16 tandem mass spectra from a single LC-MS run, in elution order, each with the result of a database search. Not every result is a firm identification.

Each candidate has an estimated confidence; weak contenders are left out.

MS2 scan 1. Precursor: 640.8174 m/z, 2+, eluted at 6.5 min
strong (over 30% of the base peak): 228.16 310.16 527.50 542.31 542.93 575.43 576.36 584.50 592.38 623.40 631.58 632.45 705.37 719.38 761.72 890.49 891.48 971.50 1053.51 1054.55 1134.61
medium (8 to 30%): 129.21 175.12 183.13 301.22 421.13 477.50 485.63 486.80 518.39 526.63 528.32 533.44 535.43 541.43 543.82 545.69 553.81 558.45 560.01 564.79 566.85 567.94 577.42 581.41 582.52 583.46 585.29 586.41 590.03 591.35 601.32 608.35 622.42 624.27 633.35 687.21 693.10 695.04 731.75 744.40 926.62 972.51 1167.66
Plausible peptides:
1. LNYGKEHQ(deam)YK - fairly confident, 95%
Molecular formula: C58H85N15O18
Bonds covered: 6 of 9
Protein match: Calsyntenin-1 (CLSTN1, O94985)
Protein positions: 225-234
Taxon: Homo sapiens
What each peak is: 310.16 y_2 | 705.37 y_5 | 890.49 y_7 | 1053.51 y_8 | 527.50 y_8(2+) | 1167.66 y_9 | 584.50 y_9(2+) | 228.16 b_2 | 971.50 b_8 | 1134.61 b_9 | 567.94 b_9(2+) | 129.21 y_1-H2O | 576.36 y_4 or b_5 | 631.58 prec-H2O(2+) | 891.48 y_7+i | 972.51 b_8+i | 1054.55 y_8+i

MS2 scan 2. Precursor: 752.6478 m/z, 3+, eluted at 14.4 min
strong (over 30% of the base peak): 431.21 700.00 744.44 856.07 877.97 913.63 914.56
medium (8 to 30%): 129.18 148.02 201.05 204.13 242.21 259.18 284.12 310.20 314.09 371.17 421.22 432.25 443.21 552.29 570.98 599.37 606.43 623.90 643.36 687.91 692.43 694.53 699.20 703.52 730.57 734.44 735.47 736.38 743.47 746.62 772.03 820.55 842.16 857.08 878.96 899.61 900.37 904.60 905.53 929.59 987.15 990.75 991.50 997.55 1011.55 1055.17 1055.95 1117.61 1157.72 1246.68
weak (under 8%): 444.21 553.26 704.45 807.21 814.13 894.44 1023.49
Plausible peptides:
1. DPADASEAHESSSRGEAGAPGEE - fairly confident, 90%
Molecular formula: C88H134N28O42
Bonds covered: 10 of 22
Protein match: Secretogranin-1 (CHGB, P05060)
Protein positions: 88-110
Taxon: Homo sapiens
What each peak is: 148.02 y_1 | 431.21 y_4 | 929.59 y_19(2+) | 987.15 y_20(2+) | 284.12 b_3 | 894.44 b_9 | 1023.49 b_10 | 599.37 b_12(2+) | 814.13 b_16(2+) | 877.97 b_18(2+) | 913.63 b_19(2+) | 990.75 b_21(2+) | 1055.17 b_22(2+) | 259.18 y_2-H2O | 904.60 b_19-H2O(2+) | 432.25 y_4+i

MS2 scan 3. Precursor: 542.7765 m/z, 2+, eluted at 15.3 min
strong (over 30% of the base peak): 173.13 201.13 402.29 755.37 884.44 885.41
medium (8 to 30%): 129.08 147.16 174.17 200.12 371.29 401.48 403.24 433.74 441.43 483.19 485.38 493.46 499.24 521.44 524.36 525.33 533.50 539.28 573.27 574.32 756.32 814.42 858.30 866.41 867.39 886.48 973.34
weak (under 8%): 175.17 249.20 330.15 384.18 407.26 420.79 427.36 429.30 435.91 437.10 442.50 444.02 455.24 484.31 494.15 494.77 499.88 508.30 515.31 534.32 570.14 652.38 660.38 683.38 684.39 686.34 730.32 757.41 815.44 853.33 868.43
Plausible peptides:
1. SLECLHPGTK - confident, 99%
Molecular formula: C46H77N13O15S
Bonds covered: 7 of 9
Protein match: Complement factor I (CFI, P05156)
Protein positions: 90-99
Taxon: Homo sapiens
What each peak is: 147.16 y_1 | 402.29 y_4 | 539.28 y_5 | 652.38 y_6 | 755.37 y_7 | 884.44 y_8 | 499.24 y_9(2+) | 201.13 b_2 | 330.15 b_3 | 683.38 b_6 | 129.08 y_1-H2O | 384.18 y_4-H2O | 866.41 y_8-H2O | 433.74 y_8-H2O(2+) | 173.13 a_2 | 403.24 y_4+i | 756.32 y_7+i | 885.41 y_8+i

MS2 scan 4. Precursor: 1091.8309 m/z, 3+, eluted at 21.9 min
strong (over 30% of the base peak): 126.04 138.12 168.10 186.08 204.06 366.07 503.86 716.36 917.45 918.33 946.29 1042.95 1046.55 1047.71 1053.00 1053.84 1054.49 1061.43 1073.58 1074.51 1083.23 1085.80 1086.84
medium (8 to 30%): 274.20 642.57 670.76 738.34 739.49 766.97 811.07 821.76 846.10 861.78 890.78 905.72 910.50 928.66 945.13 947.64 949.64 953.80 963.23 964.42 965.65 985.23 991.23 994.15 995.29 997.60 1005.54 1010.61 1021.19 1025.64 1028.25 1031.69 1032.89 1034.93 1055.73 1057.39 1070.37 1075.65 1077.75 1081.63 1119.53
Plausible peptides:
1. DQQRNPGTSTTPSQPNSAGVQDTEMGPC(cam)RR via the M+1 peak - tentative, 55%
2. something unlisted - tentative, 45%
What each peak is: 503.86 y_8(2+) | 995.29 y_18(2+) | 1010.61 y_28(3+) | 963.23 b_19(2+) | 1085.80 prec-H2O(3+)

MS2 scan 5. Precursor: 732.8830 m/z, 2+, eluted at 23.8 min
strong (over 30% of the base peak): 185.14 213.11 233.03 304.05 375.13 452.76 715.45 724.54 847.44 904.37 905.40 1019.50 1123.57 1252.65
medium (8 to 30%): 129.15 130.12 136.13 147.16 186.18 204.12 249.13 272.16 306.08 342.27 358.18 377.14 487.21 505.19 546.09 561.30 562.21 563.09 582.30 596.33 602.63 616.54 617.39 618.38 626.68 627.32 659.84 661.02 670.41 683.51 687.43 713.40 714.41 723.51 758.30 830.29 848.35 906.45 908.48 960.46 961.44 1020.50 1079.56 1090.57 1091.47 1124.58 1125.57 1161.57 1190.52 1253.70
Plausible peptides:
1. VLEYLNQ(deam)EKAEK - tentative, 55%
2. VLEYLN(deam)QEKAEK - tentative, 40%
Protein match: Secretogranin-2 (SCG2, P13521)
Protein positions: 593-604
Taxon: Homo sapiens
What each peak is for the first candidate: 147.16 y_1 | 847.44 y_7 | 960.46 y_8 | 1123.57 y_9 | 562.21 y_9(2+) | 1252.65 y_10 | 683.51 y_11(2+) | 213.11 b_2 | 342.27 b_3 | 505.19 b_4 | 618.38 b_5 | 659.84 b_11(2+) | 129.15 y_1-H2O | 487.21 b_4-H2O | 714.41 b_6-H2O | 185.14 a_2 | 1090.57 a_9 | 136.13 immonium Y | 848.35 y_7+i | 1124.58 y_9+i | 1253.70 y_10+i

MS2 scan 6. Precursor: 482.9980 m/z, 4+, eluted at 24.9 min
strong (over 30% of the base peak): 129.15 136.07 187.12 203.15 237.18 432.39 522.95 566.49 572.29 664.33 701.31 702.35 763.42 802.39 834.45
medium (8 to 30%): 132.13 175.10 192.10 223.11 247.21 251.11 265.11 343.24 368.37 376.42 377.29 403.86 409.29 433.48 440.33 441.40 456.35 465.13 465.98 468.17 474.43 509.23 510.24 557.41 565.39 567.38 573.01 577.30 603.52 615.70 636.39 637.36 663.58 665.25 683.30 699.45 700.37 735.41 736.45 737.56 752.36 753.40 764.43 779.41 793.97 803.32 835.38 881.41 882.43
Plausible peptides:
1. TLKIENVSYQ(deam)DKGNYR - fairly confident, 90%
Molecular formula: C84H133N23O29
Bonds covered: 11 of 15
Protein match: Neural cell adhesion molecule L1-like protein (CHL1, O00533)
Protein positions: 294-309
Taxon: Homo sapiens
What each peak is: 175.10 y_1 | 509.23 y_4 | 637.36 y_5 | 752.36 y_6 | 881.41 y_7 | 441.40 y_7(2+) | 522.95 y_8(2+) | 566.49 y_9(2+) | 615.70 y_10(2+) | 737.56 y_12(2+) | 793.97 y_13(2+) | 572.29 y_14(3+) | 343.24 b_3 | 456.35 b_4 | 699.45 b_6 | 187.12 a_2 | 557.41 a_5 or y_9-H2O(2+) | 136.07 immonium Y | 700.37 b_6+i | 753.40 y_6+i | 882.43 y_7+i

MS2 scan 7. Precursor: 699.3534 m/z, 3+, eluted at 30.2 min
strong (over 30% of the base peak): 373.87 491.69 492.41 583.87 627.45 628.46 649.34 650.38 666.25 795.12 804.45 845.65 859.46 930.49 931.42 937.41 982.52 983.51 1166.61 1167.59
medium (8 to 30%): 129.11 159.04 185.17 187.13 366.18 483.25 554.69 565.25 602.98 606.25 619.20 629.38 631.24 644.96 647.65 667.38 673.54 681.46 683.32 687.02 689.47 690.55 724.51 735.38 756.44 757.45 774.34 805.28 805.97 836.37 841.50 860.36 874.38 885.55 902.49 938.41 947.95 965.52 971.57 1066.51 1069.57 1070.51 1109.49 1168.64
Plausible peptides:
1. HVEPGEPLAPSPQEPQ(deam)AVGR - tentative, 55%
2. HVEPGEPLAPSPQ(deam)EPQAVGR - tentative, 40%
Protein match: Cell growth regulator with EF hand domain protein 1 (CGREF1, Q99674)
Protein positions: 149-168
Taxon: Homo sapiens
What each peak is for the first candidate: 628.46 y_6 | 757.45 y_7 | 885.55 y_8 | 982.52 y_9 | 491.69 y_9(2+) | 1069.57 y_10 | 1166.61 y_11 | 583.87 y_11(2+) | 619.20 y_12(2+) | 724.51 y_14(2+) | 366.18 b_3 | 649.34 b_6 | 373.87 b_7(2+) | 859.46 b_8 | 606.25 b_12(2+) | 965.52 y_9-NH3 | 631.24 b_6-H2O | 841.50 b_8-H2O | 902.49 a_9 | 930.49 b_9 or y_18(2+) | 629.38 y_6+i | 650.38 b_6+i | 860.36 b_8+i | 983.51 y_9+i | 1070.51 y_10+i | 1167.59 y_11+i

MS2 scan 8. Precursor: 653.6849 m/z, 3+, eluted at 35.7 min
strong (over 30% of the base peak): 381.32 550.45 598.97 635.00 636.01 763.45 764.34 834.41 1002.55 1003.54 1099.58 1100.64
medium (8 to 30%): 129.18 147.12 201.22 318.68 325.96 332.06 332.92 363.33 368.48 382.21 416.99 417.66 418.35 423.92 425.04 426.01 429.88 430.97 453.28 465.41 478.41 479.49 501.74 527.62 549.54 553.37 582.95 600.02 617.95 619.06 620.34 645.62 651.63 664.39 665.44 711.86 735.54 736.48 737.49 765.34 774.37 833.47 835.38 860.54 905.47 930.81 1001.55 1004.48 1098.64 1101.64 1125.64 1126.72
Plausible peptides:
1. VPERAPLPPPAPSQ(deam)FQAR - tentative, 50%
2. VPERAPLPPPAPSQFQ(deam)AR - tentative, 45%
Protein match: Neurosecretory protein VGF (VGF, O15240)
Protein positions: 217-234
Taxon: Homo sapiens
What each peak is for the first candidate: 834.41 y_7 | 905.47 y_8 | 453.28 y_8(2+) | 1002.55 y_9 | 501.74 y_9(2+) | 1099.58 y_10 | 550.45 y_10(2+) | 598.97 y_11(2+) | 930.81 y_17(2+) | 553.37 b_5 | 763.45 b_7 | 860.54 b_8 | 430.97 b_8(2+) | 479.49 b_9(2+) | 1125.64 b_11 | 764.34 b_7+i | 835.38 y_7+i | 1003.54 y_9+i | 1100.64 y_10+i | 1126.72 b_11+i

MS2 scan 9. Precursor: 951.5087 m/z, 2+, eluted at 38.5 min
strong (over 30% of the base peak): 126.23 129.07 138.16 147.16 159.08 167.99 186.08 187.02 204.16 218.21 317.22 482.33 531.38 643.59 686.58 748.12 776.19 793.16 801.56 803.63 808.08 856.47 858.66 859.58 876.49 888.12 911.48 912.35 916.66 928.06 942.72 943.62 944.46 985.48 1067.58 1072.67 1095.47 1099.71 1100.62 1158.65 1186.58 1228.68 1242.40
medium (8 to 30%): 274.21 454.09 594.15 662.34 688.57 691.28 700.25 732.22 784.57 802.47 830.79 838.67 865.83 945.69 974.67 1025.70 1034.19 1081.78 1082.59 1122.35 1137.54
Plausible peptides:
1. SVNPYLQGQRLDN(deam)VVAK - tentative, 50%
2. SVNPYLQ(deam)GQRLDNVVAK - doubtful, 25%
3. SVNPYLQGQ(deam)RLDNVVAK - doubtful, 15%
4. something unlisted - doubtful, 10%
Protein match: Neuroendocrine protein 7B2 (SCG5, P05408)
Protein positions: 182-198
Taxon: Homo sapiens
What each peak is for the first candidate: 147.16 y_1 | 218.21 y_2 | 317.22 y_3 | 531.38 y_5 | 1100.62 y_10 | 1228.68 y_11 | 801.56 y_14(2+) | 858.66 y_15(2+) | 187.02 b_2 | 802.47 b_7 | 686.58 b_12(2+) | 1025.70 y_9-H2O | 159.08 a_2 | 784.57 b_7-H2O or b_14-H2O(2+) | 942.72 prec-H2O(2+)

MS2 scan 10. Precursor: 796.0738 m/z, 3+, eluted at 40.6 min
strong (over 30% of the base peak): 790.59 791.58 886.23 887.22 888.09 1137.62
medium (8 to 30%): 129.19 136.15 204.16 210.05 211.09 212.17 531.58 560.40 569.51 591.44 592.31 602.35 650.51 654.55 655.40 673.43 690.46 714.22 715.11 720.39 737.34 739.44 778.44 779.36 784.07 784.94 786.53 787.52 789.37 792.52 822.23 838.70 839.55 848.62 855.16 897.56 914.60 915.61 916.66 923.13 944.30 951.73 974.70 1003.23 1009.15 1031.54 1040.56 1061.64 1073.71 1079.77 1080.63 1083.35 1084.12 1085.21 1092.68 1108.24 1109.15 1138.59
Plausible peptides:
1. QLKEHAVEGDCDFQLLKLDGK - fairly confident, 90%
Molecular formula: C104H168N28O34S
Bonds covered: 7 of 20
Protein match: Alpha-2-HS-glycoprotein (AHSG, P02765)
Protein positions: 104-124
Taxon: Homo sapiens
What each peak is: 204.16 y_2 | 560.40 y_5 | 673.43 y_6 | 786.53 y_7 | 914.60 y_8 | 1061.64 y_9 | 531.58 y_9(2+) | 1009.15 y_18(2+) | 129.19 y_1-H2O | 897.56 y_8-NH3 | 789.37 b_7-NH3 | 848.62 b_15-H2O(2+) | 690.46 b_6-NH3 or b_18(3+)

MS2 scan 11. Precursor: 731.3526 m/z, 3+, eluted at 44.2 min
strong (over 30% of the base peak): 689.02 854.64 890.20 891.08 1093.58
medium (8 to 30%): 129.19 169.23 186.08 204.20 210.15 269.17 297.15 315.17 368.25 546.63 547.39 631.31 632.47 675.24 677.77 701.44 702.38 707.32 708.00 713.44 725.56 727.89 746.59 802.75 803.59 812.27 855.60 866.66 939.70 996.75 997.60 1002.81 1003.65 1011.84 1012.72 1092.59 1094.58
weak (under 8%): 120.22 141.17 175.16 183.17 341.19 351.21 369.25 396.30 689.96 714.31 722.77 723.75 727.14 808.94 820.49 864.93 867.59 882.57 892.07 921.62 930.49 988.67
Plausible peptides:
1. EANVACLDLGFQQGADTQRR - confident, 99%
Molecular formula: C90H146N30O32S
Bonds covered: 11 of 19
Protein match: Complement factor I (CFI, P05156)
Protein positions: 149-168
Taxon: Homo sapiens
What each peak is: 175.16 y_1 | 675.24 y_5 | 632.47 y_11(2+) | 689.02 y_12(2+) | 802.75 y_14(2+) | 854.64 y_15(2+) | 890.20 y_16(2+) | 939.70 y_17(2+) | 996.75 y_18(2+) | 315.17 b_3 | 701.44 b_7 | 631.31 b_12(2+) | 930.49 y_17-H2O(2+) | 183.17 b_2-H2O | 297.15 b_3-H2O | 396.30 b_4-H2O | 746.59 y_13(2+) or y_6 | 725.56 prec-H2O(3+) | 120.22 immonium F

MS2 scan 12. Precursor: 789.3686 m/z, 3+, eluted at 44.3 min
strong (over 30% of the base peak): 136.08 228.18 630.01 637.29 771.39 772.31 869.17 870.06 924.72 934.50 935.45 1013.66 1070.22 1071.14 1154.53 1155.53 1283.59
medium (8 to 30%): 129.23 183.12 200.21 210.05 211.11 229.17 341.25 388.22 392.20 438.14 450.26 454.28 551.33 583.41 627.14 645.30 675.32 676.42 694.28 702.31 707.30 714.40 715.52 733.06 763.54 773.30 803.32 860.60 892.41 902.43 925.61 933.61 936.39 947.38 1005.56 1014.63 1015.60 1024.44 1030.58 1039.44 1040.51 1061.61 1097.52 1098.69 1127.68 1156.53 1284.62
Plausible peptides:
1. LNLC(cam)EPNNKEGYYGYTGAFR - confident, 99%
Molecular formula: C105H152N28O33S
Bonds covered: 13 of 19
Protein match: Serotransferrin (TF, P02787)
Protein positions: 522-541
Taxon: Homo sapiens
What each peak is: 450.26 y_4 | 551.33 y_5 | 714.40 y_6 | 771.39 y_7 | 934.50 y_8 | 1097.52 y_9 | 1154.53 y_10 | 1283.59 y_11 | 763.54 y_13(2+) | 869.17 y_15(2+) | 933.61 y_16(2+) | 1013.66 y_17(2+) | 1070.22 y_18(2+) | 228.18 b_2 | 341.25 b_3 | 211.11 b_2-NH3 | 200.21 a_2 | 136.08 immonium Y | 715.52 y_6+i | 772.31 y_7+i | 935.45 y_8+i | 1155.53 y_10+i | 1284.62 y_11+i

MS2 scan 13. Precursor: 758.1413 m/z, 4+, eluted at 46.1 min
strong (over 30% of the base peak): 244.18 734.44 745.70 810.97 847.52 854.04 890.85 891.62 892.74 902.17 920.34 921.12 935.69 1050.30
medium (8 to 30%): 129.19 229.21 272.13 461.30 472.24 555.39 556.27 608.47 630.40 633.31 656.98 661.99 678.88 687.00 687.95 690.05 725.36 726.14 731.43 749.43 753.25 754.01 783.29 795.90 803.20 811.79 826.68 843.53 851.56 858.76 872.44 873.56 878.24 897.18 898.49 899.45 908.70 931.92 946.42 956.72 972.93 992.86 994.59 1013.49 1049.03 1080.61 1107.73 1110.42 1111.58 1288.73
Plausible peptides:
1. N(deam)GVAQEPVHLDSPAIKHQFLLTGDTQGR - fairly confident, 90%
Molecular formula: C132H209N39O43
Bonds covered: 12 of 27
Protein match: Alpha-1B-glycoprotein (A1BG, P04217)
Protein positions: 63-90
Taxon: Homo sapiens
What each peak is: 461.30 y_4 | 633.31 y_6 | 734.44 y_7 | 847.52 y_8 | 1107.73 y_10 | 687.00 y_12(2+) | 992.86 y_18(2+) | 1049.03 y_19(2+) | 745.70 y_20(3+) | 810.97 y_22(3+) | 854.04 y_23(3+) | 920.34 y_25(3+) | 272.13 b_3 | 244.18 a_3

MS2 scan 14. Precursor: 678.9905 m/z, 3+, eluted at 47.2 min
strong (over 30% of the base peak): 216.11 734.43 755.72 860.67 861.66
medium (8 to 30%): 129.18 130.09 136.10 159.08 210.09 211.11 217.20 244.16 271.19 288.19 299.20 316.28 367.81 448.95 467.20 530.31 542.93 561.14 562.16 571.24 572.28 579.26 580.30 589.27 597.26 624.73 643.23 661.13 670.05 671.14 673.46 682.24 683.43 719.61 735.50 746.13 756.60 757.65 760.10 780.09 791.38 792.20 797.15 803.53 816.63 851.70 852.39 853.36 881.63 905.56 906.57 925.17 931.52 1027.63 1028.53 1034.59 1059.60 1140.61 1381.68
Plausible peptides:
1. WEPLKSMEQN(deam)GPGLEYR - leaning, 80%
2. WEPLKSMEQ(deam)NGPGLEYR - doubtful, 15%
Protein match: Neural cell adhesion molecule L1-like protein (CHL1, O00533)
Protein positions: 732-748
Taxon: Homo sapiens
What each peak is for the first candidate: 467.20 y_3 | 734.43 y_6 | 367.81 y_6(2+) | 791.38 y_7 | 906.57 y_8 | 1034.59 y_9 | 1381.68 y_12 | 755.72 y_13(2+) | 860.67 y_15(2+) | 925.17 y_16(2+) | 316.28 b_2 | 288.19 a_2 | 136.10 immonium Y | 159.08 immonium W

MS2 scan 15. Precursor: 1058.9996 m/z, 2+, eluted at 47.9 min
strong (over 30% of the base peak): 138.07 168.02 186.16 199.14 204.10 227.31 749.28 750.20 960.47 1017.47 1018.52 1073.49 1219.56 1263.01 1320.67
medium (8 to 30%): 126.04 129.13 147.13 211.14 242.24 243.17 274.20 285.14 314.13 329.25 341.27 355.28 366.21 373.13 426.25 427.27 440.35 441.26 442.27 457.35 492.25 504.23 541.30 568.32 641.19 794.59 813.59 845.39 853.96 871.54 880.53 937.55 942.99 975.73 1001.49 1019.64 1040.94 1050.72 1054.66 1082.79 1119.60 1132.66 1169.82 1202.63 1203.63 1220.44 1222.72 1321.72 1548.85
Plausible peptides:
1. LLIQ(deam)AEQTSDGPNPC(cam)DMVK - tentative, 55%
2. LLIQAEQ(deam)TSDGPNPC(cam)DMVK - doubtful, 25%
3. LLIQAEQTSDGPNPC(cam)DMVK via the M+1 peak - doubtful, 5%
4. something unlisted - doubtful, 15%
Protein match: Voltage-dependent calcium channel subunit alpha-2/delta-1 (CACNA2D1, P54289)
Protein positions: 1030-1048
Taxon: Homo sapiens
What each peak is for the first candidate: 147.13 y_1 | 492.25 y_4 | 749.28 y_6 | 960.47 y_8 | 1017.47 y_9 | 1132.66 y_10 | 1219.56 y_11 | 1320.67 y_12 | 227.31 b_2 | 129.13 y_1-H2O | 845.39 y_7-H2O | 880.53 b_8-H2O | 199.14 a_2 | 750.20 y_6+i | 1018.52 y_9+i | 1220.44 y_11+i | 1321.72 y_12+i

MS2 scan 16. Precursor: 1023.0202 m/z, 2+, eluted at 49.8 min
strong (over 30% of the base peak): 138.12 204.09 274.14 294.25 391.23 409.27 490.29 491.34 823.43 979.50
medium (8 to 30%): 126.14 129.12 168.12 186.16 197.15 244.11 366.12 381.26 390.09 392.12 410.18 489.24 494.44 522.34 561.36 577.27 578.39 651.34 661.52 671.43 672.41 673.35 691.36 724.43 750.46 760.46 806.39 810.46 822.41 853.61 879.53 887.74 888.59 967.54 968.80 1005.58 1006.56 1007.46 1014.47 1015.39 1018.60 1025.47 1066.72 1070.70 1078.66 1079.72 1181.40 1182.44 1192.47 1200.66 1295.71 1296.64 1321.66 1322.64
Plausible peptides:
1. ATVHIQ(deam)VNDVNEYAPVFK - confident, 98%
Molecular formula: C93H141N23O29
Bonds covered: 12 of 17
Protein match: Calsyntenin-1 (CLSTN1, O94985)
Protein positions: 148-165
Taxon: Homo sapiens
What each peak is: 294.25 y_2 | 490.29 y_4 | 561.36 y_5 | 724.43 y_6 | 853.61 y_7 | 967.54 y_8 | 1066.72 y_9 | 1295.71 y_11 | 887.74 y_15(2+) | 409.27 b_4 | 522.34 b_5 | 651.34 b_6 | 750.46 b_7 | 979.50 b_9 | 1078.66 b_10 | 1192.47 b_11 | 1321.66 b_12 | 661.52 b_12(2+) | 129.12 y_1-H2O | 391.23 b_4-H2O | 244.11 a_3 | 381.26 a_4 | 410.18 b_4+i | 491.34 y_4+i | 1322.64 b_12+i

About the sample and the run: The origin of the sample is Homo sapiens. Conditions of this sample: material: cerebrospinal fluid. Cleaved with trypsin. Mass spectrometer: Orbitrap Fusion Lumos. Fragmentation method: HCD. The fragment scans are low resolution (about ±0.5 m/z).